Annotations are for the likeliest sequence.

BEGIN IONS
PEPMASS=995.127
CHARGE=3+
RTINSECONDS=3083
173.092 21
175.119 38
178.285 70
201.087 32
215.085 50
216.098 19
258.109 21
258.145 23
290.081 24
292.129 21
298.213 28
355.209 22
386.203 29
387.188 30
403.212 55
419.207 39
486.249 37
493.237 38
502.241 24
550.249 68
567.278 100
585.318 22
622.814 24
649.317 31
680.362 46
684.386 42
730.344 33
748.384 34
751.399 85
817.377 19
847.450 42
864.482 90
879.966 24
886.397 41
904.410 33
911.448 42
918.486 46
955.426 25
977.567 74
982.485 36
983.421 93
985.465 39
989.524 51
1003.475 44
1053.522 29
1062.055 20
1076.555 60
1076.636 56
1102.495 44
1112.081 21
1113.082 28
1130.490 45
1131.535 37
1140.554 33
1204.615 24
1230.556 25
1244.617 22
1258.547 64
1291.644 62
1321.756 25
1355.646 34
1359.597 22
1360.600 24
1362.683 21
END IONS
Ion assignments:
| m/z | ion |
|---|---|
| 567.28 | y4 |
| 680.36 | y5 +L |
| 751.40 | y6 +A |
| 864.48 | y7 +L |
| 977.57 | y8 +I |
| 1076.64 | y9 +V |
| 201.09 | b2 +AE |
| 983.42 | b8 |
| 1130.49 | b9 +F |
| 1258.55 | b10 +Q |
| 1359.60 | b11 +T |
| 258.15 | y2-H2O |
| 386.20 | y3-H2O |
| 387.19 | y3-NH3 |
| 550.25 | y4-NH3 |
| 847.45 | y7-NH3 |
| 173.09 | a2 |
| 955.43 | a8 |
| 1102.50 | a9 |
| 1230.56 | a10 |
| 298.21 | ILA internal |
| 1360.60 | b11 iso1 |
Sequence: AEYGDRYQFQTGSDC[+57.0215]EVILALYQEK, probability 0.90
Share of listed intensity explained: 43%
Cleavages seen: 11 of 24
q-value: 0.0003
Protein's organism: Escherichia coli
Measured neutral mass: 2982.359 Da

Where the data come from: The sample material stems from Escherichia coli. Sample details: run type: fraction series; strain: K12; material: affinity pull-down eluate from cell lysate; genotype: SPA-tagged nusG; treatment: anti-FLAG pull-down, bait NusG; extract: sulfo-SDA crosslinked tryptic peptides, peptide size exclusion fraction; fraction: SEC fraction 07. Proteolytic enzyme: trypsin. The experiment used Orbitrap Fusion Lumos as its mass spectrometer.